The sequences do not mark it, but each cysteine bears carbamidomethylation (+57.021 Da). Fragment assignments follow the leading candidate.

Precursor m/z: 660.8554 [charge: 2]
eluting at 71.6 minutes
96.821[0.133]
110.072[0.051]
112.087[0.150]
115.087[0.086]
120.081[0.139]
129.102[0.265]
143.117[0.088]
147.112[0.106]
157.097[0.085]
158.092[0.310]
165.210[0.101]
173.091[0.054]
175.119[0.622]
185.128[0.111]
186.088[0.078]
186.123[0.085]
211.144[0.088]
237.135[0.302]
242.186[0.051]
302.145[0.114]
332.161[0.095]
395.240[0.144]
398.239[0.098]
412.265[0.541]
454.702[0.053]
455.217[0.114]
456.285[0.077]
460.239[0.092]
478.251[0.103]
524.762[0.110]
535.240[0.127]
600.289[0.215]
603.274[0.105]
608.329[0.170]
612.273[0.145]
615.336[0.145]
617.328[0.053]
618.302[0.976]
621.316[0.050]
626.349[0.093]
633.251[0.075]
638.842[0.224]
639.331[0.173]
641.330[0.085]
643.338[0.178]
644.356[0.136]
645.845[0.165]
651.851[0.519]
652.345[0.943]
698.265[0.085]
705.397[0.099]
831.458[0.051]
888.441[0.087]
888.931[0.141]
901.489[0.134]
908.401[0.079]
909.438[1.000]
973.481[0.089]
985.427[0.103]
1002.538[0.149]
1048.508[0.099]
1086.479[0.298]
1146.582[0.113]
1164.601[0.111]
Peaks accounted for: imm(R-NH3) = 112.09, imm(F) = 120.08, a2 = 129.10, b2 = 157.10, y1-NH3 = 158.09, y1 = 175.12, y3-NH3 = 302.15, b4-NH3 = 395.24, b4 = 412.27, y9(2+) = 455.22, y10-NH3(2+) = 524.76, precursor-H2O(2+) = 651.85, precursor-NH3(2+) = 652.35, b9 = 901.49, y9 = 909.44, b10 = 1002.54, y10-NH3 = 1048.51, b12 = 1146.58, y11 = 1164.60
Sequences that fit:
* VGVRPSASFTSGR (about even)
Precursor neutral mass: 1319.696 Da

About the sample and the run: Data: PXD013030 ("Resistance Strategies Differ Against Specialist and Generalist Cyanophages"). Experimental condition: organism: Synechococcus; treatment: uninfected. The protein sample was treated with trypsin for digestion. Mass spectrometer Q Exactive, fragmentation HCD.